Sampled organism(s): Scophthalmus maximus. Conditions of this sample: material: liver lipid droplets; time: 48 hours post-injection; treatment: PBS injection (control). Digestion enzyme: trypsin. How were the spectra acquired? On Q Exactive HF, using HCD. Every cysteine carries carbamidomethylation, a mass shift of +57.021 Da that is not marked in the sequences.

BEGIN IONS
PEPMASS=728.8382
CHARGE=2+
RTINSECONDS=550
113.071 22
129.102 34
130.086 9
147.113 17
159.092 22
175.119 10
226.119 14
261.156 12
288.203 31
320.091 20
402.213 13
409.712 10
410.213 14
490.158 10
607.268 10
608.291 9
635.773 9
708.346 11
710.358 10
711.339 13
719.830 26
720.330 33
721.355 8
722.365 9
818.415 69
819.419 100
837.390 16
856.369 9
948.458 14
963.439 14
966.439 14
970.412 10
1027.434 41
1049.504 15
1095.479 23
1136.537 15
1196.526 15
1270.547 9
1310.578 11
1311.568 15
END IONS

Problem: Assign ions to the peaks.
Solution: 147.113 y1 | 261.156 y2 | 708.346 b6 | 837.390 b7 | 966.439 b8 | 1095.479 b9 | 1196.526 b10 | 1310.578 b11 | 129.102 y1-H2O | 130.086 y1-NH3 | 719.830 precursor-H2O^2 | 720.330 precursor-NH3^2

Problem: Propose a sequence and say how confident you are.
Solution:
* RGSMYLEEETNK (confidence 99%)
Probably mixed in: VSGWGNTM(+15.99)SSTADK (2+), giving 608.291 y6 | 856.369 y8 | 970.412 y9 | 1027.434 y10